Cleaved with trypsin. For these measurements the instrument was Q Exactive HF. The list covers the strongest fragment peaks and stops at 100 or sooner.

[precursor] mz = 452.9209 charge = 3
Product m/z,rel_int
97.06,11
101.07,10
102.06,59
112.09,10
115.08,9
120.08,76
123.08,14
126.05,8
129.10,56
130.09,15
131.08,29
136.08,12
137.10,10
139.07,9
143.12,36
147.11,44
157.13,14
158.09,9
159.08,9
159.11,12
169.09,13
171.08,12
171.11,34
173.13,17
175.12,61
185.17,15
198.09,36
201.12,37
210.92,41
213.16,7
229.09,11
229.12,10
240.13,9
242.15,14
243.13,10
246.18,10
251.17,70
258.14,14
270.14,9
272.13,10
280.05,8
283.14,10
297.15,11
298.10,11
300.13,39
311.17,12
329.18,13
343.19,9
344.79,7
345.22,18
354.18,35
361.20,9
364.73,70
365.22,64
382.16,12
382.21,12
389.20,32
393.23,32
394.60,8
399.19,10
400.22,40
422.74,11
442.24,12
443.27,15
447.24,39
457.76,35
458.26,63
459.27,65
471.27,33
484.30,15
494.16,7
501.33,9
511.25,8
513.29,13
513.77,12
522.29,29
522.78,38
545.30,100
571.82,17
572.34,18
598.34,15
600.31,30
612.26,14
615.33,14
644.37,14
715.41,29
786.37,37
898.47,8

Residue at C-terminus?
The residue is lysine (K).

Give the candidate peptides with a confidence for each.
SAVAAIEAVGGNAVK - 0.99

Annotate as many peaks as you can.
147.11 y1, 246.18 y2, 159.11 y3++, 545.30 y6, 644.37 y7, 715.41 y8, 159.08 b2, 258.14 b3, 329.18 b4, 400.22 b5, 129.10 y1-H2O, 130.09 y1-NH3, 240.13 b3-H2O, 311.17 b4-H2O, 382.21 b5-H2O, 131.08 a2, 447.24 prec-NH3+++, 229.09 internal GGN, 242.15 internal AVA, 300.13 internal GGNA, 102.06 immonium E